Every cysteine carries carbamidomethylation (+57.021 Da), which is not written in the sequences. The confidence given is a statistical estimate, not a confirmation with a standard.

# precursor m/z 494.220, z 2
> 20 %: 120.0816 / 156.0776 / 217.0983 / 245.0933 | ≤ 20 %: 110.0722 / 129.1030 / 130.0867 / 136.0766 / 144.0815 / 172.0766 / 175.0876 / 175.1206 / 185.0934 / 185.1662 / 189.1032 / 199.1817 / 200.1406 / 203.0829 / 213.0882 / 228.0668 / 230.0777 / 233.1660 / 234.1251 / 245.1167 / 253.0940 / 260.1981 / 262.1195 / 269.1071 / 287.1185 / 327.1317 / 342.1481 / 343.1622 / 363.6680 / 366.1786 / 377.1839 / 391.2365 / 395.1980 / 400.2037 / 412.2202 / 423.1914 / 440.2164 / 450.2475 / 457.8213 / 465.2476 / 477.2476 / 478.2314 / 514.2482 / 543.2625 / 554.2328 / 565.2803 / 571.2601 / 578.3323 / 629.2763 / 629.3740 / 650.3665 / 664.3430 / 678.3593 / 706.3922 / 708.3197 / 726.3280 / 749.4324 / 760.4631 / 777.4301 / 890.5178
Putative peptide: FNPDNLMH
Chance of being right: 0.90
Modified residues: none
Elemental formula: C43H62N12O13S
Protein: Protein O-linked-mannose beta-1,4-N-acetylglucosaminyltransferase 2 (POMGNT2, Q8NAT1)
Position in protein: 159-166
Fragment ions: 156.0776 -> y1, 287.1185 -> y2, 400.2037 -> y3, 514.2482 -> y4, 629.2763 -> y5, 726.3280 -> y6, 363.6680 -> y6^2, 262.1195 -> b2, 269.1071 -> y2-18, 708.3197 -> y6-18, 245.0933 -> b2-17, 342.1481 -> b3-17, 234.1251 -> a2, 185.0934 -> internal PD-28, 213.0882 -> internal PD, 230.0777 -> internal DN, 327.1317 -> internal NPD, 343.1622 -> internal DNL, 440.2164 -> internal PDNL, 571.2601 -> internal PDNLM, 110.0722 -> imm(H), 120.0816 -> imm(F)

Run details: The specimen is from Homo sapiens. Acquired with HCD fragmentation.